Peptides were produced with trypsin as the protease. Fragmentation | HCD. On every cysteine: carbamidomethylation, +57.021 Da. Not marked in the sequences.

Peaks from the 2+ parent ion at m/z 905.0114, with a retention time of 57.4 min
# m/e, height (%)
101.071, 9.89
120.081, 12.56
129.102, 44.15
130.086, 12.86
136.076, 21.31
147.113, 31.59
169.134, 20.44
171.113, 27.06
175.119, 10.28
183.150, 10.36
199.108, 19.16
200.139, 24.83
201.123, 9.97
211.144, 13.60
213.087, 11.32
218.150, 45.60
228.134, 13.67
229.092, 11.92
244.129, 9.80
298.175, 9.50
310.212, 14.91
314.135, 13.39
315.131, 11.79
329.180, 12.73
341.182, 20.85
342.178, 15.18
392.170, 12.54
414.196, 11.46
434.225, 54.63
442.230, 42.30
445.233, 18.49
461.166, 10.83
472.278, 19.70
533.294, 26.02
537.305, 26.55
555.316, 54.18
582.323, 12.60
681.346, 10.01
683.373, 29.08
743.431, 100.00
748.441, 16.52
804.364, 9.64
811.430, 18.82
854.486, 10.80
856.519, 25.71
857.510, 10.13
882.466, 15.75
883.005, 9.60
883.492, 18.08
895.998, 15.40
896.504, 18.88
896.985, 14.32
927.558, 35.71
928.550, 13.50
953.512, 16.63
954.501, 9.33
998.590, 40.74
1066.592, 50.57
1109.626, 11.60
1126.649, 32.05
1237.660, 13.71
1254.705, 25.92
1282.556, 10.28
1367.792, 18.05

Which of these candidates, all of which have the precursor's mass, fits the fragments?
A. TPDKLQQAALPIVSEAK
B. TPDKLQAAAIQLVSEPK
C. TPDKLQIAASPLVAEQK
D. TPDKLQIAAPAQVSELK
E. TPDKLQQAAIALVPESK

A
b and y ions matched: 23 for A, 11 for B, 11 for C, 11 for D and 19 for E.

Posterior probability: 99%
Assigned peaks:
147.11	y1
218.15	y2
434.23	y4
533.29	y5
743.43	y7
856.52	y8
927.56	y9
998.59	y10
1126.65	y11
1254.71	y12
1367.79	y13
748.44	y14^2
854.49	y16^2
199.11	b2
314.14	b3
442.23	b4
555.32	b5
683.37	b6
811.43	b7
882.47	b8
953.51	b9
1066.59	b10
582.32	b11^2
129.10	y1-18
130.09	y1-17
200.14	y2-18
201.12	y2-17
329.18	y3-18
1109.63	y11-17
537.31	b5-18
171.11	a2
896.00	precursor-18^2
896.50	precursor-17^2
183.15	int LP-28
211.14	int LP
213.09	int PD
244.13	int DK
310.21	int PIV
341.18	int PDK
101.07	Imm-Q